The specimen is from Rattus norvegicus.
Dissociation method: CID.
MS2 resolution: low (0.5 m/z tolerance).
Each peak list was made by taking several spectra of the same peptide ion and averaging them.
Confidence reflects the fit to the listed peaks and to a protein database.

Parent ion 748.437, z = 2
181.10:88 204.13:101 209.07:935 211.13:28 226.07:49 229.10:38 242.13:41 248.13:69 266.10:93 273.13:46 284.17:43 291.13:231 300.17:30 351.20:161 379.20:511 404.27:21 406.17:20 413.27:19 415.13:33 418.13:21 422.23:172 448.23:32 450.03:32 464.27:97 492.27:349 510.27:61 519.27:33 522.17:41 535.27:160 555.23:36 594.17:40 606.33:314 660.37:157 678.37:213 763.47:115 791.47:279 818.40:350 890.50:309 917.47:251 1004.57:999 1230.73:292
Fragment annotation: a2 at 181.10; y2 at 204.13; b2 at 209.07; b3-18 at 248.13; b3 at 266.10; y3-18 at 273.13; y3 at 291.13; a4 at 351.20; b4 at 379.20; y4-18 at 404.27; y4 at 422.23; a5 at 464.27; b5 at 492.27; y5 at 535.27; y6 at 606.33; b7-18 at 660.37; b7 at 678.37; a8 at 763.47; b8 at 791.47; y8 at 818.40; b9 at 890.50; y9 at 917.47; y10 at 1004.57; y12 at 1230.73
Leading candidate: HAGILSVLVALMSGK, probability 0.99
Modified residues: none
Elemental formula: C67H118N18O18S
Calculated mass: 1494.8592 Da
Share of listed intensity explained: 91%
Bond coverage: 12 of 14
Protein: Copper-transporting ATPase 2 (Atp7b, Q64535)
Order not fixed by the main ion series: H1-A2, G14-K15